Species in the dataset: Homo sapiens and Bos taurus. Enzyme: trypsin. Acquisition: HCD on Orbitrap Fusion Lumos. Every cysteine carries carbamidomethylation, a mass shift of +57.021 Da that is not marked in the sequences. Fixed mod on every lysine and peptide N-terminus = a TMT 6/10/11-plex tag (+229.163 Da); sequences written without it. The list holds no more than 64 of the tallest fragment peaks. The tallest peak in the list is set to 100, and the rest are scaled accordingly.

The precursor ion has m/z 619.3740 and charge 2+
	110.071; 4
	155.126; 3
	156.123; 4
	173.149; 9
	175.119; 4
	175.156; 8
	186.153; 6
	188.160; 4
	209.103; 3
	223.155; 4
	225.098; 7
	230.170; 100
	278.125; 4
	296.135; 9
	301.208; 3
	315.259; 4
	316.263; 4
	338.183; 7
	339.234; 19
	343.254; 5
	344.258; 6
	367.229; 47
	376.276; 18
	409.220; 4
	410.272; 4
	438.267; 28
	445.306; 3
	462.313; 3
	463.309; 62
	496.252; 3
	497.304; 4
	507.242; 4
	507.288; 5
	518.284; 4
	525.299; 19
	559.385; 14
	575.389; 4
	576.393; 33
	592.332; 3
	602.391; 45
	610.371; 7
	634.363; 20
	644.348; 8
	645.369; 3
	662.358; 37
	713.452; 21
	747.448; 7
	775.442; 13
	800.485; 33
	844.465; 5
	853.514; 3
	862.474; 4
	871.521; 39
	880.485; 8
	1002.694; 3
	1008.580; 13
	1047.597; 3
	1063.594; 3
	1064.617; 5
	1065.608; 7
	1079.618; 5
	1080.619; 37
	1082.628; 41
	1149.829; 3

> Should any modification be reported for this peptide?
No.

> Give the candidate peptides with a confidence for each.
HASHISK
Estimated confidence: 99%

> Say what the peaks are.
whole tag (230.17); y2 (463.31); b1 (367.23); y6 (871.52); b4 (662.36); y3 (576.39); y5 (800.49); b2 (438.27); y4 (713.45); a4 (634.36); a1 (339.23); b3 (525.30); y1 (376.28); b5 (775.44); int ASH (296.14); b4-H2O (644.35); a5 (747.45); int SH (225.10); int SHI (338.18); parent-H2O++ (610.37); b6-H2O (844.47); b3-H2O (507.29); int ASH-H2O (278.13); b6 (862.47); a2 (410.27); Imm-H (110.07); int ASHI (409.22); a3 (497.30); y6-H2O (853.51)

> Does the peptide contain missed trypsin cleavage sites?
Missed sites: 0.

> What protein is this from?
Poly [ADP-ribose] polymerase 1 (PARP1, P09874, Homo sapiens), residues 934 to 940; it is shared, with other genes numbering 1.